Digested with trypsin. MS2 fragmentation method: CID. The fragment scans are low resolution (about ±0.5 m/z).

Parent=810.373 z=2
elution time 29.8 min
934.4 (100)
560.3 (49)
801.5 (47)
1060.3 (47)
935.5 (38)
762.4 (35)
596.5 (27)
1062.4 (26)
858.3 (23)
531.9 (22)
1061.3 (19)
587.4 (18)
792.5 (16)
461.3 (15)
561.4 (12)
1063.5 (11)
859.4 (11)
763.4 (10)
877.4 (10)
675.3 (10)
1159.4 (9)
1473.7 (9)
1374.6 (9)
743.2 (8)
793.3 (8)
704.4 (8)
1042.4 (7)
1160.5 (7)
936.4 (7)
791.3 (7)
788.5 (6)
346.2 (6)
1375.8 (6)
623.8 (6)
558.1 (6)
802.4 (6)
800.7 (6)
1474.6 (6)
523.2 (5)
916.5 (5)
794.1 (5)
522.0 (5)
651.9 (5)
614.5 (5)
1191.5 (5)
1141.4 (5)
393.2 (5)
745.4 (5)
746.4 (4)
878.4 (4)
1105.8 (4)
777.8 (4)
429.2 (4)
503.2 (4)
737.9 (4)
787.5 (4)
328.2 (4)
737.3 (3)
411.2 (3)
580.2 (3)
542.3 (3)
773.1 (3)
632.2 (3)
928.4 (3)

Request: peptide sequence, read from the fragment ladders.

In neutral form, the 2+ precursor at m/z 810.373 has a mass of 1618.731 Da.

y ladder, read from the C-terminal end, beginning with water plus a proton (19.018):
y 461.3: +442.3 = an unassigned stretch
y 560.3: +99.0 = V
y 675.3: +115.0 = D
y 762.4: +87.1 = S
y 877.4: +115.0 = D
y 934.4: +57.0 = G
y 1062.4: +128.0 = K/Q
y 1191.5: +129.1 = E
Beyond the last y ion, up to the whole peptide (MH+): 428.2 = an unassigned stretch

b ladder (N-terminus first), start = proton (1.007):
b 429.2: +428.2 = an unassigned stretch
b 558.1: +128.9 = E
b 743.2: +185.1 = a gap that could be A + N, or G + K/Q
b 858.3: +115.1 = D
b 1060.3: +202.0 = a gap that could be A + M, or D + S, or T + T
b 1159.4: +99.1 = V
b 1374.6: +215.2 = a gap that could be K/Q + S, or N + T
b 1473.7: +99.1 = V
Last b ion to MH+ minus water: 128.0 = K/Q

What the steps support is {428.2}E(K/Q)GDSDV{215.2}V(K/Q); they leave the rest open.

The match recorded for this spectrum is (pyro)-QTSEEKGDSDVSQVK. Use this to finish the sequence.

- (pyro)-QTSE: calculated 428.154, observed 428.2
- SQ: calculated 215.091, observed 215.2
Peptide mass: 1618.732 Da (calculated).

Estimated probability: 0.99
Peak annotations:
b4-H2O+: 411.2
b4+: 429.2
y4+: 461.3
y10++: 531.9
y5-H2O+: 542.3
b5+: 558.1
y5+: 560.3
y5+ iso1: 561.4
y11-H2O++: 587.4
y11++: 596.5
y6+: 675.3
y13++: 704.4
b7+: 743.2
y7-NH3+: 745.4
y7+: 762.4
y7+ iso1: 763.4
p-H2O++: 801.5
b8+: 858.3
y8+: 877.4
y8+ iso1: 878.4
y9-H2O+: 916.5
b9-NH3+: 928.4
y9+: 934.4
y9+ iso1: 935.5
b10-H2O+: 1042.4
b10+: 1060.3
b10+ iso1: 1061.3
y10+: 1062.4
y10+ iso1: 1063.5
b11-H2O+: 1141.4
b11+: 1159.4
b11+ iso1: 1160.5
y11+: 1191.5
b13+: 1374.6
b14+: 1473.7
b14+ iso1: 1474.6